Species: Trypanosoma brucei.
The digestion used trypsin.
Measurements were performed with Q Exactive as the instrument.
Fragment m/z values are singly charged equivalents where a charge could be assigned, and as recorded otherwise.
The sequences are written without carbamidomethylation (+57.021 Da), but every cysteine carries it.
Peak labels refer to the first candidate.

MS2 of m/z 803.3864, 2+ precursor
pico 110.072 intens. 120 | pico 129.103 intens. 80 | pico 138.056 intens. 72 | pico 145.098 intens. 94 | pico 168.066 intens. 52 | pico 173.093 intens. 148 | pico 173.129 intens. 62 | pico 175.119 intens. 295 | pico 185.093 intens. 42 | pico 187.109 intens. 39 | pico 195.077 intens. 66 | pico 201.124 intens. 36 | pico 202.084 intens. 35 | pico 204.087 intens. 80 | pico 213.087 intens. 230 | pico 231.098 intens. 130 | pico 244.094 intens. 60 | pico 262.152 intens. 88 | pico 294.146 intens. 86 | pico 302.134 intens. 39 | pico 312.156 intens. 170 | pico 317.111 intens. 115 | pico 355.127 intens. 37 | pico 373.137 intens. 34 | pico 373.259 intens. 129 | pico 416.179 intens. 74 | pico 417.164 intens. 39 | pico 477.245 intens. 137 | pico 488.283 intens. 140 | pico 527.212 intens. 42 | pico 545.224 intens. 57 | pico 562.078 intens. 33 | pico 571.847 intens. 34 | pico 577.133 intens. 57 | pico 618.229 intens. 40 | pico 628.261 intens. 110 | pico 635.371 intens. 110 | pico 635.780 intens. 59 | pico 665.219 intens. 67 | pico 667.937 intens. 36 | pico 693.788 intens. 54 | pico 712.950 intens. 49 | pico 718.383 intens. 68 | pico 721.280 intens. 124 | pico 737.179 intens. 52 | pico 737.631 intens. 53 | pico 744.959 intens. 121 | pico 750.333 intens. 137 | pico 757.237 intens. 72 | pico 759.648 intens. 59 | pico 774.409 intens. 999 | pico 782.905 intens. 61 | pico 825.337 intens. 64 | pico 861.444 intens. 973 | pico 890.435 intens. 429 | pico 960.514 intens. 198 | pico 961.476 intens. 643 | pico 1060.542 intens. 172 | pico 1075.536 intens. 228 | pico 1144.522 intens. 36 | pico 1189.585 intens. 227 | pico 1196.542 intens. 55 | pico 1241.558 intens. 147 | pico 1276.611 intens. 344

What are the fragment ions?
175.119 y1; 262.152 y2; 477.245 y4; 774.409 y7; 861.444 y8; 960.514 y9; 1075.536 y10; 1189.585 y11; 1276.611 y12; 231.098 b2; 213.087 b2-H2O; 312.156 b3-H2O; 628.261 b6-H2O; 173.129 int(TV-CO); 185.093 int(SP); 187.109 int(VS); 201.124 int(TV); 202.084 int(SN); 302.134 int(DVS); 317.111 int(SND); 416.179 int(VSND)

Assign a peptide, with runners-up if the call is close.
ETVSNDVSPTVNTSR, very high

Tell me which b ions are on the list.
b2.